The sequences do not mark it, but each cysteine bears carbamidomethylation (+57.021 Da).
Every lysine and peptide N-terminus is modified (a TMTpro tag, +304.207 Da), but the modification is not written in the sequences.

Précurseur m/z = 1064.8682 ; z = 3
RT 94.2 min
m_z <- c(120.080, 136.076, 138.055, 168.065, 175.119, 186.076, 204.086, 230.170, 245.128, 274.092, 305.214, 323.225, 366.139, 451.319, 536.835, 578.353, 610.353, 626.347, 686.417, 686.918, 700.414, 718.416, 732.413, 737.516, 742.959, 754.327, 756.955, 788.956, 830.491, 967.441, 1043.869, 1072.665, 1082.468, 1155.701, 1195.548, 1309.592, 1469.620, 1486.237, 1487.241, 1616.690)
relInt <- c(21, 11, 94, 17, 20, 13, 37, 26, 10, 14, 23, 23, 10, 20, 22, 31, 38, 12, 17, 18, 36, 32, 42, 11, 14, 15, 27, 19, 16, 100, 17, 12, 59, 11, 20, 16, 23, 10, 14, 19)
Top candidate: KFSTM[Oxidation]PFLFCNIN[Deamidated]NVCNFASR (0.98)
Molecular formula: C130[13C]14H220N32[15N]4O39S3 | Theoretical neutral mass: 3191.5852 Da | Precursor error: -0.7 ppm | Matched intensity: 48% | Cleavages seen: 12 of 20 | Protein's organism: Homo sapiens | Order not fixed by the main ion series: F2-T4, P6-F7, N14-V15, C16-S20
Ions assigned:
immonium F	120.08
y1	175.12
internal PF	245.13
cleaved tag	305.21
b4++	536.84
b5++	610.35
b7++	732.41
b1	737.52
y6	754.33
b8++	788.96
y8	967.44
b4	1072.67
y9	1082.47
b5-CH4SO	1155.70
y10	1195.55
y11	1309.59
y12	1469.62
y13	1616.69

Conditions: The analysed material came from Homo sapiens. Digestion protease: trypsin. MS2 spectra: HCD, acquired on Orbitrap Exploris 480.